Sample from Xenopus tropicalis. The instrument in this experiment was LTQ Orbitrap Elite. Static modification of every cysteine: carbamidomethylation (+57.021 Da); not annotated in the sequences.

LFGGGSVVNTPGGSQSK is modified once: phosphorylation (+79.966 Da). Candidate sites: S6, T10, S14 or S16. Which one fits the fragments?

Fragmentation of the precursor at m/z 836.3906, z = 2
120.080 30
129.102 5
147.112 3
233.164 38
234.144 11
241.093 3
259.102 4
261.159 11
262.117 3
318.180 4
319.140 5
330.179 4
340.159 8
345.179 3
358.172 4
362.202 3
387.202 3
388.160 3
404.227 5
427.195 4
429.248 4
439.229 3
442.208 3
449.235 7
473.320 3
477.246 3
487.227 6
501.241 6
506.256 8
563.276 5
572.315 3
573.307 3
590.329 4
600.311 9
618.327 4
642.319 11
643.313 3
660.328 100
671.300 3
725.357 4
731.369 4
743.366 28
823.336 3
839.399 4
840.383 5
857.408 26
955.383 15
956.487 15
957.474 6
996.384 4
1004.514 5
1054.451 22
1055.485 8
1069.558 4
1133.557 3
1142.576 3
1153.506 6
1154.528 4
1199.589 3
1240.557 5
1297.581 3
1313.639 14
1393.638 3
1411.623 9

With the modification on T10 there is a fit to b7 at 618.327, y9 at 955.383 and y10 at 1054.451; with it on S6 there is not. Putting the modification on T10 matches y4 at 449.235, y5 at 506.256 and y7 at 660.328; putting it on S14 does not. The fragment evidence, y2 at 234.144, y5 at 506.256 and y7 at 660.328, agrees with T10 but not with S16. The modified residue is T10: LFGGGSVVNT[+79.9663]PGGSQSK.

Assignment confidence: 99%
Fragment assignments: {"147.112": "y1 +K", "234.144": "y2 +S", "362.202": "y3 +Q", "449.235": "y4 +S", "506.256": "y5 +G", "563.276": "y6 +G", "660.328": "y7 +P", "955.383": "y9 +NT[+79.9663]", "1054.451": "y10 +V", "1240.557": "y12 +SV", "1297.581": "y13 +G", "1411.623": "y15 +GG", "261.159": "b2 +LF", "318.180": "b3 +G", "618.327": "b7", "129.102": "y1-H2O", "345.179": "y3-NH3", "642.319": "y7-H2O", "743.366": "y8-H3PO4", "823.336": "y8-H2O", "857.408": "y9-H3PO4", "956.487": "y10-H3PO4", "1142.576": "y12-H3PO4", "1199.589": "y13-H3PO4", "1313.639": "y15-H3PO4", "501.241": "b6-H2O", "600.311": "b7-H2O", "233.164": "a2", "590.329": "a7", "259.102": "GGGS internal", "262.117": "FGG internal", "319.140": "FGGG internal", "427.195": "PGGSQ internal", "120.080": "Imm-F", "643.313": "y7-H2O+i", "957.474": "y10-H3PO4+i"}